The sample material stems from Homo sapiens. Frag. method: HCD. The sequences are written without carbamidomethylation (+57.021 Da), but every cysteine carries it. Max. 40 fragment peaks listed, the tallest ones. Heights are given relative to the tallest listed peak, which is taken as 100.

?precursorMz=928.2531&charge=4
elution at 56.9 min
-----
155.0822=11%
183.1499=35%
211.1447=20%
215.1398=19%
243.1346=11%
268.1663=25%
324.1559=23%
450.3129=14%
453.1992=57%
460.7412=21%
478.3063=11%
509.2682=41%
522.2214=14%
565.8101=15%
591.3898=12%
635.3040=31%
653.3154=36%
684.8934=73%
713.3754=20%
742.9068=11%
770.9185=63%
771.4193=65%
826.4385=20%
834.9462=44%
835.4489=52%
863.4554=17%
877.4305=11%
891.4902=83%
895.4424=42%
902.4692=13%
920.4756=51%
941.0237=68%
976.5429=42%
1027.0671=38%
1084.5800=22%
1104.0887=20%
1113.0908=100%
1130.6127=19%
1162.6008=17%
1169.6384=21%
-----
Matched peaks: 713.3754 y6; 684.8934 y12++; 770.9185 y14++; 834.9462 y15++; 891.4902 y16++; 941.0237 y17++; 976.5429 y18++; 1027.0671 y19++; 1084.5800 y20++; 1113.0908 y21++; 1169.6384 y22++; 243.1346 b2; 895.4424 b8; 1162.6008 b11; 826.4385 y15-NH3++; 1104.0887 y21-H2O++; 877.4305 b8-H2O; 215.1398 a2; 155.0822 int(GP); 183.1499 int(LP-CO); 211.1447 int(LP); 268.1663 int(PLG); 324.1559 int(PPE); 453.1992 int(PPEE); 478.3063 int(PLGPL); 591.3898 int(PLGPLL); 653.3154 int(PPEESL); 771.4193 y14++ isotope; 835.4489 y15++ isotope
Interpretation: ELPPEESLPLGPLLGDTAVIQGDTALITRPWSPAR (prob. 90%)
Formula: C167H269N43O52
Cleavages seen: 14 of 34
Protein: Putative hydrolase DDAH2 (DDAH2, O95865)
Protein's organism: Homo sapiens
Order not fixed by the main ion series: E1-L2, P3-L8, P9-G11, P12-L13, G22-D23, T24-R29, P30-R35